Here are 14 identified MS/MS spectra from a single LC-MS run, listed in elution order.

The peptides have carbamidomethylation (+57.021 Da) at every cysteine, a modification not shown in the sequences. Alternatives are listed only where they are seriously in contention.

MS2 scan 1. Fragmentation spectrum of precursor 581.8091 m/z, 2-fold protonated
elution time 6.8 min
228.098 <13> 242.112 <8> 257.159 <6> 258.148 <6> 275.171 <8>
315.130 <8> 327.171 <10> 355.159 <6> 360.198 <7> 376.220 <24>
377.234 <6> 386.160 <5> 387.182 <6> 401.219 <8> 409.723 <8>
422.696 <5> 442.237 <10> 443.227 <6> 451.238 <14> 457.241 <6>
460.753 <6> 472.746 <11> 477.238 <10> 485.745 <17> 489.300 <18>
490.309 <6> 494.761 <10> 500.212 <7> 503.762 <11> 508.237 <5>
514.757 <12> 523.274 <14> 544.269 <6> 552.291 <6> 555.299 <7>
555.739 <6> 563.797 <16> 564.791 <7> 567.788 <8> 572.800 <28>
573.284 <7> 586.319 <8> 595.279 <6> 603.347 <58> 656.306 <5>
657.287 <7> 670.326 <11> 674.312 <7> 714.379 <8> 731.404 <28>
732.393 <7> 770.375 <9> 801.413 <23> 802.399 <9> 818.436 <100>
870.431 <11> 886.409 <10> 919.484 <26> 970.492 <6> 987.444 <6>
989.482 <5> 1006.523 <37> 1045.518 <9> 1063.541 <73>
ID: VGSTSQNITQK (prob. 0.99)
Mods: none
Monoisotopic mass: 1161.5990 Da
Precursor mass error: +4.0 ppm
Intensity explained: 68%
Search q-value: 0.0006
Assigned peaks:
* 257.16 = y2-H2O+
* 258.15 = y2-NH3+
* 275.17 = y2+
* 327.17 = b4-H2O+
* 376.22 = y3+
* 409.72 = y7++
* 443.23 = SQNI internal
* 451.24 = y8-H2O++
* 457.24 = QNIT internal
* 489.30 = y4+
* 494.76 = y9-H2O++
* 503.76 = y9++
* 523.27 = y10-H2O++
* 572.80 = parent-H2O++
* 586.32 = y5-NH3+
* 603.35 = y5+
* 656.31 = b7-H2O+
* 657.29 = b7-NH3+
* 674.31 = b7+
* 714.38 = y6-NH3+
* 731.40 = y6+
* 770.38 = b8-NH3+
* 801.41 = y7-NH3+
* 818.44 = y7+
* 870.43 = b9-H2O+
* 919.48 = y8+
* 989.48 = y9-NH3+
* 1006.52 = y9+
* 1045.52 = y10-H2O+
* 1063.54 = y10+

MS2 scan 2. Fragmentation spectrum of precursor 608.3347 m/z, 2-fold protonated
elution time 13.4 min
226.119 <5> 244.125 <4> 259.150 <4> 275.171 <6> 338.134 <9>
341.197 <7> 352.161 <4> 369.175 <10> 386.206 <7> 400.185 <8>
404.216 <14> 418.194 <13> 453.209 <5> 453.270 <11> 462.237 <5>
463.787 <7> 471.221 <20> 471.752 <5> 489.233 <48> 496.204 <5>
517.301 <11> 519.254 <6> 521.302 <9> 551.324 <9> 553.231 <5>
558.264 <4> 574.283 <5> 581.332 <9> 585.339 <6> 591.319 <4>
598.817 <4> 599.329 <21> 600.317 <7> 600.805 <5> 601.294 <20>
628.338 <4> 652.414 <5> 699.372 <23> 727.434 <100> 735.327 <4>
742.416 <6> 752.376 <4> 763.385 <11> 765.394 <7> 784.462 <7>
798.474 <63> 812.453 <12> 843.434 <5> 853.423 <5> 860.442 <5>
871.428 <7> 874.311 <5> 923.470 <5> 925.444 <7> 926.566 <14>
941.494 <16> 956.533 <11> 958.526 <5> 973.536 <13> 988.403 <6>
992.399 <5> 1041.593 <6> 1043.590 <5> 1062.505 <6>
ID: SSDKAPLLEQK (prob. 0.99)
Mods: none
Monoisotopic mass: 1214.6507 Da
Precursor mass error: +3.4 ppm
Intensity explained: 61%
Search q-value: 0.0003
Assigned peaks:
* 275.17 = y2+
* 386.21 = y3-H2O+
* 400.19 = b4-H2O+
* 404.22 = y3+
* 418.19 = b4+
* 453.27 = PLLE internal
* 463.79 = y8++
* 471.22 = b5-H2O+
* 489.23 = b5+
* 517.30 = y4+
* 521.30 = y9++
* 581.33 = PLLEQ internal
* 599.33 = parent-H2O++
* 699.37 = b7+
* 727.43 = y6+
* 784.46 = a8+
* 798.47 = y7+
* 812.45 = b8+
* 926.57 = y8+
* 941.49 = b9+
* 1041.59 = y9+

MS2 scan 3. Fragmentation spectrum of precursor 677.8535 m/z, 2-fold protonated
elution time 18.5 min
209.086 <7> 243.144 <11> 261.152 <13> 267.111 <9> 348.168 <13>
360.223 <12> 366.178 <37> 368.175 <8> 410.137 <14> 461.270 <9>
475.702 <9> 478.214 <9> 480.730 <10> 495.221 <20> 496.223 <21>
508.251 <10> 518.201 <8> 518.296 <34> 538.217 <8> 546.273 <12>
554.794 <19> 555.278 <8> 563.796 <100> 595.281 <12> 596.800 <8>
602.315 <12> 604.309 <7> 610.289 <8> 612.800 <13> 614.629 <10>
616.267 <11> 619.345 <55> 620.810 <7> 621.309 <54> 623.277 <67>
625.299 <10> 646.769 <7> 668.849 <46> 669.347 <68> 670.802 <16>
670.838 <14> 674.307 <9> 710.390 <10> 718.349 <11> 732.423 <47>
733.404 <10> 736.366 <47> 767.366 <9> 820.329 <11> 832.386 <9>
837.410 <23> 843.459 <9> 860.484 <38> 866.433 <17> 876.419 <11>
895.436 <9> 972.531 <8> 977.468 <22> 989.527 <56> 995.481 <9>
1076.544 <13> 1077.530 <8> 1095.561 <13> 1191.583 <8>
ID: LDHEQLTGTVNK (prob. 0.99)
Mods: none
Monoisotopic mass: 1353.6888 Da
Precursor mass error: +2.7 ppm
Intensity explained: 75%
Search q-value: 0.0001
Assigned peaks:
* 243.14 = y2-H2O+
* 261.15 = y2+
* 267.11 = HE internal
* 348.17 = b3-H2O+
* 360.22 = y3+
* 366.18 = b3+
* 461.27 = y4+
* 495.22 = b4+
* 508.25 = HEQL internal
* 518.30 = y5+
* 554.79 = y10-H2O++
* 555.28 = y10-NH3++
* 563.80 = y10++
* 595.28 = a5+
* 602.32 = y6-NH3+
* 612.80 = y11-NH3++
* 619.35 = y6+
* 621.31 = y11++
* 623.28 = b5+
* 668.85 = parent-H2O++
* 669.35 = parent-NH3++
* 718.35 = b6-H2O+
* 732.42 = y7+
* 736.37 = b6+
* 837.41 = b7+
* 843.46 = y8-NH3+
* 860.48 = y8+
* 876.42 = b8-H2O+
* 977.47 = b9-H2O+
* 989.53 = y9+
* 995.48 = b9+
* 1076.54 = b10-H2O+
* 1077.53 = b10-NH3+

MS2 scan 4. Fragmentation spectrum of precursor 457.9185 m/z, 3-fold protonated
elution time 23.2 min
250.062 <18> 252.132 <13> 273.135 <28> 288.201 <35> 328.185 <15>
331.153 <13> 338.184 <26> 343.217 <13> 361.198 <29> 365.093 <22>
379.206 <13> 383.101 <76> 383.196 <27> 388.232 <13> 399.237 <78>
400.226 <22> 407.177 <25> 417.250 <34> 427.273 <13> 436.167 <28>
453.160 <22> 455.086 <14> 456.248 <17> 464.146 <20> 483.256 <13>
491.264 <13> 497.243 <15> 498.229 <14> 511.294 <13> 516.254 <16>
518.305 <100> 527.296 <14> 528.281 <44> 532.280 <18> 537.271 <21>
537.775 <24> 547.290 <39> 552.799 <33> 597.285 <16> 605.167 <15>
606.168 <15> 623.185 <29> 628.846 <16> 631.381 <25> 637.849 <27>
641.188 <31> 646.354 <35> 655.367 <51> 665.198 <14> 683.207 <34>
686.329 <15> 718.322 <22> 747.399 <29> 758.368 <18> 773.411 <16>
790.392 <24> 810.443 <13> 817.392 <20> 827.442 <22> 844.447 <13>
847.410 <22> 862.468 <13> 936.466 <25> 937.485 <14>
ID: PAVDKTENGLLSK (prob. 0.85)
Mods: none
Monoisotopic mass: 1370.7405 Da
Precursor mass error: -5.0 ppm
Intensity explained: 10%
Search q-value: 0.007
Assigned peaks:
* 383.20 = b4+
* 511.29 = b5+
* 552.80 = y10++
* 628.85 = y12-H2O++
* 631.38 = y6+
* 637.85 = y12++
* 844.45 = y8-NH3+

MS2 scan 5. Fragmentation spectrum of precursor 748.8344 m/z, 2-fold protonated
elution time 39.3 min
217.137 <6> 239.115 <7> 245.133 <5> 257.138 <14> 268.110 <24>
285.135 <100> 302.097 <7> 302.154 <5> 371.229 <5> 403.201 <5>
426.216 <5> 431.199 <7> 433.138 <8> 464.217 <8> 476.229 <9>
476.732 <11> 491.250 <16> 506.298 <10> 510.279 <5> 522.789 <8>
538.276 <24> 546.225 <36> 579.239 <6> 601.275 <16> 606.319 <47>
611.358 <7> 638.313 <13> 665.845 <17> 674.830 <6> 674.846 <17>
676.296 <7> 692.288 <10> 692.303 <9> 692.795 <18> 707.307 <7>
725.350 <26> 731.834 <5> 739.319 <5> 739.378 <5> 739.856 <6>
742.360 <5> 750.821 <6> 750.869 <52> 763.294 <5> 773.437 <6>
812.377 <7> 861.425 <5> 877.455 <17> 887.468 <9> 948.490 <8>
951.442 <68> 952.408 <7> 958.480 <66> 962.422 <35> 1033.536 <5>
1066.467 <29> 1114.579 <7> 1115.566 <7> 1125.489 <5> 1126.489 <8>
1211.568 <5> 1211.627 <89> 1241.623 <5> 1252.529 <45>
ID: IMGEDPESFTQDK (prob. 0.99)
Mods: none
Monoisotopic mass: 1495.6501 Da
Precursor mass error: +2.8 ppm
Intensity explained: 28%
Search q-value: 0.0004
Assigned peaks:
* 217.14 = a2+
* 245.13 = b2+
* 302.10 = GED internal
* 302.15 = b3+
* 403.20 = a4+
* 431.20 = b4+
* 433.14 = MGED internal
* 476.23 = y8++
* 491.25 = y4+
* 546.23 = b5+
* 638.31 = y5+
* 692.29 = y12++
* 725.35 = y6+
* 951.44 = y8+
* 1066.47 = y9+
* 1252.53 = y11+
Probably co-isolated: FHPGVPIFHEGMK [z=2] - b2+ 285.14, y4+ 464.22, b5+ 538.28, y5+ 601.28, y8+ 958.48, y10+ 1114.58, y11+ 1211.63

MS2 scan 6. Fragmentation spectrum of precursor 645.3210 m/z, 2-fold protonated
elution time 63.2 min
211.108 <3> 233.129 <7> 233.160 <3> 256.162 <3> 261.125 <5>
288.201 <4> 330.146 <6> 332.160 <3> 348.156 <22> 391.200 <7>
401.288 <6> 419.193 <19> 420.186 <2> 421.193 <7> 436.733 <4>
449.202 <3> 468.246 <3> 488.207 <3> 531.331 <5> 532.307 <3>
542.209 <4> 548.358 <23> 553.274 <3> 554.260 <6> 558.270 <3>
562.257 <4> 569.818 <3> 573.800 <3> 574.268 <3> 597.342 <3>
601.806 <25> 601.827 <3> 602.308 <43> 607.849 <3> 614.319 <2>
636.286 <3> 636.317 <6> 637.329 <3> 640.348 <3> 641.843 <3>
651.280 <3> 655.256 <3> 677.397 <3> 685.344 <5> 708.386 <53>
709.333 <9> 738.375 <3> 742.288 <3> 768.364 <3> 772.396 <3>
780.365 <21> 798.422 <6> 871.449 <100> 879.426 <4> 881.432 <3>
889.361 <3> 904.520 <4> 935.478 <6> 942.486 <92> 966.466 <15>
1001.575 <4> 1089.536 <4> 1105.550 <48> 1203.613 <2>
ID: SPYAYCFLIR (prob. 0.99)
Mods: only the fixed ones
Monoisotopic mass: 1288.6274 Da
Precursor mass error: +0.0 ppm
Intensity explained: 68%
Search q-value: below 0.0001
Assigned peaks:
* 233.13 = PY-CO internal
* 261.13 = PY internal
* 288.20 = y2+
* 330.15 = b3-H2O+
* 332.16 = PYA internal
* 348.16 = b3+
* 391.20 = a4+
* 401.29 = y3+
* 419.19 = b4+
* 421.19 = CFL internal
* 531.33 = y4-NH3+
* 542.21 = AYCF internal
* 548.36 = y4+
* 553.27 = y8++
* 601.81 = y9++
* 636.32 = parent-H2O++
* 655.26 = PYAYC internal
* 708.39 = y5+
* 742.29 = b6+
* 871.45 = y6+
* 889.36 = b7+
* 942.49 = y7+
* 1105.55 = y8+

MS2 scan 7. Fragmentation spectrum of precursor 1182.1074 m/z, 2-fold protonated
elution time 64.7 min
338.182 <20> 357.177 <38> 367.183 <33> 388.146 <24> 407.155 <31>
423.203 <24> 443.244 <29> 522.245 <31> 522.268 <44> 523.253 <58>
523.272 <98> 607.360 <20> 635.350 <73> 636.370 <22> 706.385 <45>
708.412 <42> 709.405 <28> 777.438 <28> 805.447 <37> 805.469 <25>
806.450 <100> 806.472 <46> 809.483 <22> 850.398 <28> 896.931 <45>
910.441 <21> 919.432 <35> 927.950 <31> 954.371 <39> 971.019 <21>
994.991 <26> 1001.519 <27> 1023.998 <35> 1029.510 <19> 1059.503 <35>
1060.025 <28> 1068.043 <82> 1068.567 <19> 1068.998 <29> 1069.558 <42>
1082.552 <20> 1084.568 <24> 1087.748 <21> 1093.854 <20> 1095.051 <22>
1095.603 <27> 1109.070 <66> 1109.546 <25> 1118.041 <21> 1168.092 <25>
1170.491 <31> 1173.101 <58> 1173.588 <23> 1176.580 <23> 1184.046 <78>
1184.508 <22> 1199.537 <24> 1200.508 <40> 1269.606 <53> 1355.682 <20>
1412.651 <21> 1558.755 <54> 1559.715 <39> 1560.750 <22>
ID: LDHGVLAVGYGADSGKDYWLVK (prob. 0.99)
Mods: none
Monoisotopic mass: 2362.1957 Da
Precursor mass error: +1.9 ppm
Intensity explained: 33%
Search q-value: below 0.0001
Assigned peaks:
* 338.18 = a3+
* 407.16 = YGAD internal
* 423.20 = b4+
* 522.27 = b5+
* 607.36 = a6+
* 635.35 = b6+
* 706.39 = b7+
* 708.41 = y5+
* 805.45 = b8+
* 971.02 = y18++
* 1059.50 = b20++
* 1068.04 = y20++
* 1082.55 = b11+
* 1095.60 = y9+
* 1109.07 = b21++
* 1173.10 = parent-H2O++
* 1173.59 = parent-NH3++
* 1355.68 = b14+
* 1558.76 = y14+

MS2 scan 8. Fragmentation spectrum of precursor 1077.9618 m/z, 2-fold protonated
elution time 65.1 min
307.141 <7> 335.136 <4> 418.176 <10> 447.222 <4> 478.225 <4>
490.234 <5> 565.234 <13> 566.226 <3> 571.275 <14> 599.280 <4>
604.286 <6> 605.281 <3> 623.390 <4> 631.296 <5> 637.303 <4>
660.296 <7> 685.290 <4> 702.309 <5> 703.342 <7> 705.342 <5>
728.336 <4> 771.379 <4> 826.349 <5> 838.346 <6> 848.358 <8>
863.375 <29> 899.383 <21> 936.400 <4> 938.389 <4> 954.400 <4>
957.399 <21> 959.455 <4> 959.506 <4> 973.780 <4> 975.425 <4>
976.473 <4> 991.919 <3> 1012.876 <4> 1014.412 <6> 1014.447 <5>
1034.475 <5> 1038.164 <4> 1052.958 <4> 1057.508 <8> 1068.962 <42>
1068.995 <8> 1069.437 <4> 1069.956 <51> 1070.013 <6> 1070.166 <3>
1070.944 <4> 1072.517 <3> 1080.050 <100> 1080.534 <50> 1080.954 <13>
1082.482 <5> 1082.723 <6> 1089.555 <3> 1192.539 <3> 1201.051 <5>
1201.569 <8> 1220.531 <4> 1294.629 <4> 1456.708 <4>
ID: ELDFGTTGDHMLCIEECK (prob. 0.90)
Mods: only the fixed ones
Monoisotopic mass: 2153.9068 Da
Precursor mass error: +1.1 ppm
Intensity explained: 19%
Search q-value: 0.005
Assigned peaks:
* 307.14 = y2+
* 418.18 = y3-H2O+
* 565.23 = y4+
* 660.30 = y5-H2O+
* 838.35 = y6+
* 899.38 = y15++
* 936.40 = b9+
* 1068.96 = parent-H2O++
* 1069.44 = parent-NH3++
* 1082.48 = y8+

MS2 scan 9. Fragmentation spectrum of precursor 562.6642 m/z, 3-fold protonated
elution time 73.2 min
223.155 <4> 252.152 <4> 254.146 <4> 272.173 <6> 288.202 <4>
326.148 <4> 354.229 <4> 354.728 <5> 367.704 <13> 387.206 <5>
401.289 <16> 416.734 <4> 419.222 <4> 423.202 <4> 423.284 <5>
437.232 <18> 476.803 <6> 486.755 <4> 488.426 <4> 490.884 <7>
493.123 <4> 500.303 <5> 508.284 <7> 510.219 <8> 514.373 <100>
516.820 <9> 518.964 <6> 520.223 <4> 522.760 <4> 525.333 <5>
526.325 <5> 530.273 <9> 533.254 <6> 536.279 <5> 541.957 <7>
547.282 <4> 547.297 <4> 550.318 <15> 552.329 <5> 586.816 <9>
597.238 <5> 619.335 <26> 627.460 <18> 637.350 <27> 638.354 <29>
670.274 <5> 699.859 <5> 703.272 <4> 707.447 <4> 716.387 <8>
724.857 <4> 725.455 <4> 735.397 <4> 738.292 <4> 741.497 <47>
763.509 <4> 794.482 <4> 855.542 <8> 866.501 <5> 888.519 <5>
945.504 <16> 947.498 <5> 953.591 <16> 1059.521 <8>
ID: LHWISPPNNILIIR (prob. 0.99)
Mods: none
Monoisotopic mass: 1684.9777 Da
Precursor mass error: -4.1 ppm
Intensity explained: 63%
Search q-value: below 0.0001
Assigned peaks:
* 223.16 = a2+
* 288.20 = y2+
* 326.15 = PNN internal
* 367.70 = b6++
* 387.21 = WIS internal
* 401.29 = y3+
* 419.22 = b3-H2O+
* 423.20 = PPNN internal
* 437.23 = b3+
* 476.80 = y8++
* 514.37 = y4+
* 516.82 = y9-NH3++
* 525.33 = y9++
* 530.27 = b9++
* 550.32 = b4+
* 586.82 = b10++
* 619.34 = b5-H2O+
* 627.46 = y5+
* 637.35 = b5+
* 716.39 = b6-H2O+
* 741.50 = y6+
* 855.54 = y7+
* 945.50 = b8+
* 1059.52 = b9+

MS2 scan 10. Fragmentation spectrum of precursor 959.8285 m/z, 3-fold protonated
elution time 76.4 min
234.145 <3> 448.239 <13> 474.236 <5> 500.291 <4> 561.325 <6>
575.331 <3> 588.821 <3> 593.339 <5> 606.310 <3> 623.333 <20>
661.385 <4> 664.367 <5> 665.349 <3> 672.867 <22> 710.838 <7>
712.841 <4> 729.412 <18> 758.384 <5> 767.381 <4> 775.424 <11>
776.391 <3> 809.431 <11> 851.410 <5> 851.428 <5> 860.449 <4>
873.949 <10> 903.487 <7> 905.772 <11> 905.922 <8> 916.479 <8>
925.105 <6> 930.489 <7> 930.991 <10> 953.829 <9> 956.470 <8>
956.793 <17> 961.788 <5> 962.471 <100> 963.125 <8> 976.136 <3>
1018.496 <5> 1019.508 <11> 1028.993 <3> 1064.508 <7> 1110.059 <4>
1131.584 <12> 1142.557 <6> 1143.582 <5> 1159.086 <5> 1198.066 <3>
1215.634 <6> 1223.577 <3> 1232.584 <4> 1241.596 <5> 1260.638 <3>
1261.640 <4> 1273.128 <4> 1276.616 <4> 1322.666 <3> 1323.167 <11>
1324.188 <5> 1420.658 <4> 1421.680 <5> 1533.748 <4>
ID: EVVKHPQVEQAVLCEIDQDVIDVSK (prob. 0.99)
Mods: only the fixed ones
Monoisotopic mass: 2876.4590 Da
Precursor mass error: +1.6 ppm
Intensity explained: 43%
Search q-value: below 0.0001
Assigned peaks:
* 234.15 = y2+
* 448.24 = y4+
* 561.33 = y5+
* 575.33 = b5-H2O+
* 593.34 = b5+
* 623.33 = b11++
* 664.37 = b12-NH3++
* 672.87 = b12++
* 710.84 = y12++
* 729.41 = b13++
* 758.38 = y7-NH3+
* 767.38 = y13++
* 775.42 = y7+
* 809.43 = b14++
* 873.95 = b15++
* 903.49 = y8+
* 930.49 = b16++
* 930.99 = b16++ isotope
* 953.83 = parent-H2O+++
* 1018.50 = y9+
* 1131.58 = y10+
* 1159.09 = b20++
* 1215.63 = b21++
* 1260.64 = y11+
* 1273.13 = b22++
* 1322.67 = b23++
* 1420.66 = y12+
* 1533.75 = y13+

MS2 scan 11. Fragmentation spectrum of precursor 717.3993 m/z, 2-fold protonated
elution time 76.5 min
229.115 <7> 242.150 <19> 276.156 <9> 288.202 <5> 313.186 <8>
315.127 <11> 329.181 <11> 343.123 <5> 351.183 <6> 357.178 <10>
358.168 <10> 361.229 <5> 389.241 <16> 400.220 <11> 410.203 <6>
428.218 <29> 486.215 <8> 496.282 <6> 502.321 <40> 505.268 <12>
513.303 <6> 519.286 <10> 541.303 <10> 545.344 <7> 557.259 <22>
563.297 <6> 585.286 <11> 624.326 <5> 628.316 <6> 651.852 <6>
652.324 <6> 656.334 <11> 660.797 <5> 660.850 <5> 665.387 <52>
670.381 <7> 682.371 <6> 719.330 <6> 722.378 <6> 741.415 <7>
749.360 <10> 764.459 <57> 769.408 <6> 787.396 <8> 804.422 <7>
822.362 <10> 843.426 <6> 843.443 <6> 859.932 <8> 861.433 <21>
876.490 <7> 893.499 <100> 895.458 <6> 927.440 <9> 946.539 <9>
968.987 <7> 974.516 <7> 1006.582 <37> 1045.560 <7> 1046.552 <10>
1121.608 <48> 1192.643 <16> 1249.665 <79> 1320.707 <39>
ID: IAGADIEVYLLEK (prob. 0.99)
Mods: none
Monoisotopic mass: 1432.7813 Da
Precursor mass error: +1.9 ppm
Intensity explained: 69%
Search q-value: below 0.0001
Assigned peaks:
* 242.15 = b3+
* 276.16 = y2+
* 313.19 = b4+
* 315.13 = AGAD internal
* 357.18 = GADI internal
* 389.24 = y3+
* 400.22 = a5+
* 410.20 = b5-H2O+
* 428.22 = b5+
* 502.32 = y4+
* 505.27 = IEVY internal
* 513.30 = a6+
* 519.29 = YLLE internal
* 541.30 = b6+
* 651.85 = y12-H2O++
* 652.32 = b7-H2O+
* 660.85 = y12++
* 665.39 = y5+
* 741.42 = a8+
* 764.46 = y6+
* 769.41 = b8+
* 893.50 = y7+
* 1006.58 = y8+
* 1045.56 = b10+
* 1121.61 = y9+
* 1192.64 = y10+
* 1249.67 = y11+
* 1320.71 = y12+

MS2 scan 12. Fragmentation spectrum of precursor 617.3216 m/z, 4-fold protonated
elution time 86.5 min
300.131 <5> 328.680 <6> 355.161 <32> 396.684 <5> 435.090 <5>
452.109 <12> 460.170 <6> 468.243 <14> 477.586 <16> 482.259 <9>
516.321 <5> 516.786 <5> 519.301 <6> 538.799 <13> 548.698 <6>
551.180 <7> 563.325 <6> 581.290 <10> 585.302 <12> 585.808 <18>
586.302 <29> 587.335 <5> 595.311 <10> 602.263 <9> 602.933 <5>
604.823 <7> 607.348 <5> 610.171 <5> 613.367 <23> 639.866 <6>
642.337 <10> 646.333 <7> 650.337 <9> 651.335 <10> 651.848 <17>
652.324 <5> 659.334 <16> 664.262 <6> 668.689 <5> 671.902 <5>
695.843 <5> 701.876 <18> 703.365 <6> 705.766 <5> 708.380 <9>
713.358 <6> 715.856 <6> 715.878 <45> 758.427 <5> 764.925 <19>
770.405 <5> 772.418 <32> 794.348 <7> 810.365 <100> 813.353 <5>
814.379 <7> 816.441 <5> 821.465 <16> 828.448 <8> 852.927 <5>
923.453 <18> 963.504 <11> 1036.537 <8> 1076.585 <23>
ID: IFSDLHIHIPEQLICMCVLK (prob. 0.99)
Mods: only the fixed ones
Monoisotopic mass: 2465.2633 Da
Precursor mass error: -2.4 ppm
Intensity explained: 53%
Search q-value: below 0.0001
Assigned peaks:
* 355.16 = PEQ internal
* 452.11 = CMC internal
* 468.24 = IPEQ internal
* 477.59 = b12+++
* 482.26 = b8++
* 519.30 = y4+
* 538.80 = b9++
* 551.18 = CMCV internal
* 585.30 = y14+++
* 587.34 = b10++
* 650.34 = y5+
* 651.85 = b11++
* 668.69 = y16+++
* 695.84 = y11++
* 713.36 = b6+
* 715.88 = b12++
* 772.42 = b13++
* 810.37 = y6+
* 923.45 = y7+
* 963.50 = b8+
* 1036.54 = y8+
* 1076.59 = b9+

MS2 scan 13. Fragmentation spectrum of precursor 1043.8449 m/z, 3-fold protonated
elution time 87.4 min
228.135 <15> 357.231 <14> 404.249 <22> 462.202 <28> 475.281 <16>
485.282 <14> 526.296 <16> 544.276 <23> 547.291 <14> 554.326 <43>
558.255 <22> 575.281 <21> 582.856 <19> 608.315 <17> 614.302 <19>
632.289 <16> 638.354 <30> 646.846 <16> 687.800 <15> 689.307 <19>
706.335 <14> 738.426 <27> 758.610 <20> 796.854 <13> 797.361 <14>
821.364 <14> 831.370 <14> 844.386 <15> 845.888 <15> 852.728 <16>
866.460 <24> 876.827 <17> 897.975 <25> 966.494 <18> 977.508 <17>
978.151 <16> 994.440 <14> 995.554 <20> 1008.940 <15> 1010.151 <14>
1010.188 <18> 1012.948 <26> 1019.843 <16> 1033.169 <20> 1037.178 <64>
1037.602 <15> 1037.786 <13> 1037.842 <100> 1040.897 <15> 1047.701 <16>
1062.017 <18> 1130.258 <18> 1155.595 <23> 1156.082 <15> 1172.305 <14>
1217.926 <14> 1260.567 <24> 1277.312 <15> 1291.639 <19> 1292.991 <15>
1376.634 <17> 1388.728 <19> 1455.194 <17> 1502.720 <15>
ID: EAFNLMDQDRDGTVSLDDLKEVYASLGK (prob. 0.90)
Mods: none
Monoisotopic mass: 3128.4972 Da
Precursor mass error: +5.0 ppm
Intensity explained: 36%
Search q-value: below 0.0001
Assigned peaks:
* 404.25 = y4+
* 462.20 = b4+
* 475.28 = y5+
* 547.29 = a5+
* 554.33 = y10++
* 558.26 = b5-NH3+
* 575.28 = b5+
* 638.35 = y6+
* 687.80 = b12-H2O++
* 689.31 = b6-NH3+
* 706.34 = b6+
* 796.85 = b14++
* 797.36 = b14++ isotope
* 821.36 = b7+
* 831.37 = b15-H2O++
* 866.46 = y8+
* 897.98 = y17++
* 1037.84 = parent-H2O+++
* 1455.19 = b26-NH3++

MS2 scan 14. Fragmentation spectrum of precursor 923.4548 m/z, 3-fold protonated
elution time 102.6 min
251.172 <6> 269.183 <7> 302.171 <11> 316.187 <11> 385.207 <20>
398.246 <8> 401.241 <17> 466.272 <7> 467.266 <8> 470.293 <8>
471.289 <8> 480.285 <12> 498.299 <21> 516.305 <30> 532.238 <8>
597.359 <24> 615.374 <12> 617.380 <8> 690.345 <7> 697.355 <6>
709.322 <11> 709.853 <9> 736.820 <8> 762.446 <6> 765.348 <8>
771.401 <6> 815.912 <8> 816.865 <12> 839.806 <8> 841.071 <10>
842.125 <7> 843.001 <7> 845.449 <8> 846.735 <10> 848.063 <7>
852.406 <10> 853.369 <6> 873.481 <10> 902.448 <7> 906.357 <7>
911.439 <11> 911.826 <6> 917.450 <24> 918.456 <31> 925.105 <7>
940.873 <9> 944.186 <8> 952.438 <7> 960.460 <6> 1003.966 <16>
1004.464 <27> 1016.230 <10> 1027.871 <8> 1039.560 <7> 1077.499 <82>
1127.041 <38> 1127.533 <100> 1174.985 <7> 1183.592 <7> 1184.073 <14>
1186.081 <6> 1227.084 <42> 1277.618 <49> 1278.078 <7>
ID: TLTSLVFNIFEQFKDEFETMSNK (prob. 0.90)
Mods: none
Monoisotopic mass: 2767.3415 Da
Precursor mass error: +0.4 ppm
Intensity explained: 60%
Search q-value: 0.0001
Assigned peaks:
* 302.17 = LTS internal
* 316.19 = b3+
* 385.21 = b4-H2O+
* 401.24 = TSLV internal
* 498.30 = b5-H2O+
* 516.31 = b5+
* 597.36 = b6-H2O+
* 615.37 = b6+
* 709.32 = y6+
* 762.45 = b7+
* 816.87 = y13++
* 917.45 = parent-H2O+++
* 1003.97 = y16++
* 1004.46 = y16++ isotope
* 1077.50 = y17++
* 1127.04 = y18++
* 1127.53 = y18++ isotope
* 1183.59 = y19++
* 1227.08 = y20++
* 1277.62 = y21++

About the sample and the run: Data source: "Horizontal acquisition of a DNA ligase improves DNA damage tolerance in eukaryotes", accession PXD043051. organism=Adineta vaga. Proteins were subjected to digestion with trypsin. Mass spectrometer used: timsTOF Pro.